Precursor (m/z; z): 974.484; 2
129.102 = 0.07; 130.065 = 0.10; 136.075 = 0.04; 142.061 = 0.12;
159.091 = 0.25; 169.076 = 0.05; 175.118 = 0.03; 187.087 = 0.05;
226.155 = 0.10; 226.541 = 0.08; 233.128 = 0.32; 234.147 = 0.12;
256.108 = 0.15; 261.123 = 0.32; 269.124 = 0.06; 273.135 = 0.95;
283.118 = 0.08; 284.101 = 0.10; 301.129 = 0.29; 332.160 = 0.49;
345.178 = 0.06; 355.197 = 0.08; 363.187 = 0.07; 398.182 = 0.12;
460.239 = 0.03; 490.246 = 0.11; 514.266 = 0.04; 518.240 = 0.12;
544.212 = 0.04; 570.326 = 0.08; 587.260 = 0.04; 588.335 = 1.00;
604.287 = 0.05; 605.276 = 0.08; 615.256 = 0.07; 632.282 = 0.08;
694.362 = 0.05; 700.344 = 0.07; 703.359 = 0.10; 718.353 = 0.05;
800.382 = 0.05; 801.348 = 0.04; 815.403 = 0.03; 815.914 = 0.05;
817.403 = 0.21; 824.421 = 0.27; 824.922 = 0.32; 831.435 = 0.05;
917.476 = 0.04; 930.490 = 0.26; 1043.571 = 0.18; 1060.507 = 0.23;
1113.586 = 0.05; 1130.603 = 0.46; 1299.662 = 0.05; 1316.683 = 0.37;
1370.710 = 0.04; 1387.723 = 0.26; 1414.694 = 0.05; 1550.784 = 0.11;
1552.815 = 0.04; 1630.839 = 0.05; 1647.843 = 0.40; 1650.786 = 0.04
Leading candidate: NWPYAWSLLNDPKESK [firm]
PTMs: none | Elemental formula: C91H130N22O26 | Bonds covered: 12 of 15 | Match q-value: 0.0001 | Protein: Carbohydrate ABC transporter substrate-binding protein, CUT1 family (Ferpe_0504, H9UAU9) | Organism: Fervidobacterium pennivorans | Order not shown by the fragments: N1-W2, P12-K13, S15-K16
Identified fragments: 129.102 y1-H2O, 136.075 immonium Y, 159.091 immonium W, 226.155 int(PK), 233.128 int(PY-CO), 234.147 y2, 261.123 int(PY), 273.135 a2, 283.118 b2-H2O, 284.101 b2-NH3, 301.129 b2, 332.160 int(PYA), 345.178 y3-H2O, 355.197 int(PKE), 363.187 y3, 398.182 b3, 518.240 int(WPYA), 570.326 y5-H2O, 588.335 y5, 604.287 a5, 605.276 int(PYAWS), 615.256 b5-NH3, 632.282 b5, 694.362 y12(2+), 703.359 y6, 718.353 int(PYAWSL), 800.382 y7-NH3, 815.914 y14-NH3(2+), 817.403 y7, 824.421 y14(2+), 824.922 y14(2+)+i, 930.490 y8, 1043.571 y9, 1113.586 y10-NH3, 1130.603 y10, 1299.662 y11-NH3, 1316.683 y11, 1387.723 y12, 1550.784 y13, 1647.843 y14

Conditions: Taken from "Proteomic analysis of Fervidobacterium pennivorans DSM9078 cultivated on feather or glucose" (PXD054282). The sample originates from Fervidobacterium pennivorans DSM 9078. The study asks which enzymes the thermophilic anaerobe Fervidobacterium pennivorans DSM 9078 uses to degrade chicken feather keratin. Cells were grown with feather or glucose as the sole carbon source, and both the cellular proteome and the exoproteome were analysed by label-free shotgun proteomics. Recorded for this sample: strain: DSM 9078; genome: CP003260. Digestion enzyme: trypsin. The mass spectrometer was Orbitrap Exploris 480.